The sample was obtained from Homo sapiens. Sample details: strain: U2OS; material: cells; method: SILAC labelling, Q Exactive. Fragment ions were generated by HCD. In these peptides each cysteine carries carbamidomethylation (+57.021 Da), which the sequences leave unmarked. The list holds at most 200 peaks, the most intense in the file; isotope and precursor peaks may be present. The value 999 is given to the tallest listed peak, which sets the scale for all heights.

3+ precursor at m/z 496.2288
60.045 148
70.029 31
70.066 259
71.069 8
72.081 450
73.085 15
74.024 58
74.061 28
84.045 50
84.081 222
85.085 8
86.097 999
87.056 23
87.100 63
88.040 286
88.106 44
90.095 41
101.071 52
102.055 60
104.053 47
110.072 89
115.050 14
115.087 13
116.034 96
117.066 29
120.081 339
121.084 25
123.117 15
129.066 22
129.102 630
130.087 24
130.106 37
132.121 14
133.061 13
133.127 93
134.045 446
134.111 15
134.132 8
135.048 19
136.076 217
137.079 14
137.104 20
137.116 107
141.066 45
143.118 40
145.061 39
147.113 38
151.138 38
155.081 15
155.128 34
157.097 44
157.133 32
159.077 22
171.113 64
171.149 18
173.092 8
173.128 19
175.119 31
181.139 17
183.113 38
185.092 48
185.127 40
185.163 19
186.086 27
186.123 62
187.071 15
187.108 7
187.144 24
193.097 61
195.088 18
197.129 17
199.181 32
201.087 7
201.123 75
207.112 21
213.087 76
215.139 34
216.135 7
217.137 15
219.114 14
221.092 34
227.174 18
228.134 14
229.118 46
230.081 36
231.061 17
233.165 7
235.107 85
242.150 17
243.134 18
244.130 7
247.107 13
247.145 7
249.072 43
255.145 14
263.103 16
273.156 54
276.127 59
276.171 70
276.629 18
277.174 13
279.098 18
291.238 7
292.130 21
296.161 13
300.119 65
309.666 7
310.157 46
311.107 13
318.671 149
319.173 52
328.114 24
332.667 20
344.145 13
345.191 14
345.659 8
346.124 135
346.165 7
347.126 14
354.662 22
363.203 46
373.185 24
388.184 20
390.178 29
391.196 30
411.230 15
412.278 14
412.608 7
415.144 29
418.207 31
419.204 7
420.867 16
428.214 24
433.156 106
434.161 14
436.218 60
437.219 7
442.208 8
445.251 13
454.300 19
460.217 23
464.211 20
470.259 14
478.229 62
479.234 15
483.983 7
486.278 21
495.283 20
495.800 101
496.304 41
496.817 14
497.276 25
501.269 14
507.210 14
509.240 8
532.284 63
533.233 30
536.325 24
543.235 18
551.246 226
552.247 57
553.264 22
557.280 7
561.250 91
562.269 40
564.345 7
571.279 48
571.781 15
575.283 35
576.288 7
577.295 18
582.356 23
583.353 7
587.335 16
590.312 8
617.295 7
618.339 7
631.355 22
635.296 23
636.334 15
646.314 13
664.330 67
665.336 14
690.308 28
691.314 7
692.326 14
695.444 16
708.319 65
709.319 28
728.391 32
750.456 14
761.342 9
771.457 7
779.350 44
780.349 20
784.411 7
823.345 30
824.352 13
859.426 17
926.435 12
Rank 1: SGKYDLDFKSPDD (prob. 0.99)
Formula: C65H95N15O25; Theoretical neutral mass: 1485.6624 Da; Mass error: +1.5 ppm; Matched intensity: 58%; Species: Homo sapiens; Measured neutral mass: 1485.665 Da
Explained peaks: 134.045 y1, 249.072 y2, 346.124 y3, 433.156 y4, 561.250 y5, 708.319 y6, 354.662 y6++, 823.345 y7, 145.061 b2, 273.156 b3, 436.218 b4, 551.246 b5, 276.127 b5++, 664.330 b6, 332.667 b6++, 779.350 b7, 390.178 b7++, 571.279 b10++, 116.034 y1-H2O, 231.061 y2-H2O, 328.114 y3-H2O, 415.144 y4-H2O, 543.235 y5-H2O, 690.308 y6-H2O, 345.659 y6-H2O++, 255.145 b3-H2O, 418.207 b4-H2O, 533.233 b5-H2O, 646.314 b6-H2O, 761.342 b7-H2O, 562.269 b10-H2O++, 60.045 a1, 117.066 a2, 636.334 a6, 157.097 int(SP-CO), 185.092 int(SP), 186.123 int(GK), 201.123 int(DL-CO), 213.087 int(PD), 216.135 int(KS), 229.118 int(DL), 235.107 int(DF-CO), 263.103 int(DF), 276.171 int(FK), 279.098 int(YD), 300.119 int(SPD), 344.145 int(DLD), 345.191 int(FKS-H2O), 363.203 int(FKS), 391.196 int(DFK), 428.214 int(KSPD), 464.211 int(GKYD), 478.229 int(DFKS), 507.210 int(YDLD), 70.066 immonium P, 84.081 immonium K-NH3, 86.097 immonium L/I, 88.040 immonium D, 120.081 immonium F, 136.076 immonium Y, 71.069 immonium P iso1, 85.085 immonium K-NH3 iso1, 87.100 immonium L/I iso1, 121.084 immonium F iso1, 135.048 y1 iso1, 137.079 immonium Y iso1, 276.629 b5++ iso1, 277.174 int(FK) iso1, 347.126 y3 iso1, 434.161 y4 iso1, 437.219 b4 iso1, 479.234 int(DFKS) iso1, 552.247 b5 iso1, 571.781 b10++ iso1, 665.336 b6 iso1, 691.314 y6-H2O iso1, 709.319 y6 iso1, 780.349 b7 iso1, 824.352 y7 iso1